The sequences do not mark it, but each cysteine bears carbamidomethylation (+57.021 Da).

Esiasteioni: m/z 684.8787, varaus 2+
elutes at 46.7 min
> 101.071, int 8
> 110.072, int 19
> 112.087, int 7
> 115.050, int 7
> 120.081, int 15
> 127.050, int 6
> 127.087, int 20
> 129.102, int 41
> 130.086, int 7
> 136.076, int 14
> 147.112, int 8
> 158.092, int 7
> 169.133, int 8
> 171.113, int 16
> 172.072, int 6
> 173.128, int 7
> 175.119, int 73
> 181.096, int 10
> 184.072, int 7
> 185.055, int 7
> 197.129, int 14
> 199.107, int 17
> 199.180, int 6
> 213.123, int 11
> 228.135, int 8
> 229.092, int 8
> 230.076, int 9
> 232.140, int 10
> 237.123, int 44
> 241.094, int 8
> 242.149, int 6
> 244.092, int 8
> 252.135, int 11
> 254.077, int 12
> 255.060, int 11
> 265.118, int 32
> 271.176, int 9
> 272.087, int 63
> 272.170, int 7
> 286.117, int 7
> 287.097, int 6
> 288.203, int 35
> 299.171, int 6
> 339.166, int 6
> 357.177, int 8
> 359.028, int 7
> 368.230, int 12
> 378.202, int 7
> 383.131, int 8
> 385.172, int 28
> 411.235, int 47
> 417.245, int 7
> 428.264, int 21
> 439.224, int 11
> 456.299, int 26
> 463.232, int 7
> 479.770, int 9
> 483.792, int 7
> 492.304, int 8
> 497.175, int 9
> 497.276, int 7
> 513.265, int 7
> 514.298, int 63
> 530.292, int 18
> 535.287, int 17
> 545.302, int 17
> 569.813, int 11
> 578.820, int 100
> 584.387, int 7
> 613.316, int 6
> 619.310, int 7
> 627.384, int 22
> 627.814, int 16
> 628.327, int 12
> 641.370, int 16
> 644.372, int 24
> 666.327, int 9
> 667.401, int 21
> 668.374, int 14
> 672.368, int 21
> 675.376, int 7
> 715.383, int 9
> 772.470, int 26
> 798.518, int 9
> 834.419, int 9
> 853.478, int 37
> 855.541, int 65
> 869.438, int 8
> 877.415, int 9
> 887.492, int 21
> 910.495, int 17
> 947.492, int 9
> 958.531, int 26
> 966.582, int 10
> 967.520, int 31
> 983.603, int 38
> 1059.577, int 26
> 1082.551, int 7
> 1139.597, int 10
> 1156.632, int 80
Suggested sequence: [+42.0106]-AVPTADKVQEIR - firm, 99%
Error: +1.4 ppm; Share of listed intensity explained: 33%; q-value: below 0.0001; Protein's organism: Dreissena polymorpha
Assigned peaks: imm Q 101.07, imm R-NH3 112.09, y1-NH3 158.09, y1 175.12, b2 213.12, y2-NH3 271.18, y2 288.20, int VQE-H2O 339.17, int VQE 357.18, int PTAD 385.17, y3 417.25, y8^2+ 479.77, int PTADK 513.27, y9^2+ 530.29, y4 545.30, y10-H2O^2+ 569.81, y10^2+ 578.82, y5 644.37, y6 772.47, y7 887.49, y8 958.53, y9 1059.58, y10-NH3 1139.60, y10 1156.63

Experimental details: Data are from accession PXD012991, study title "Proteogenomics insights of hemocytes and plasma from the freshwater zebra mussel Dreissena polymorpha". The sample was obtained from Dreissena polymorpha. Proteins were cut into peptides with trypsin. The instrument used was Q Exactive.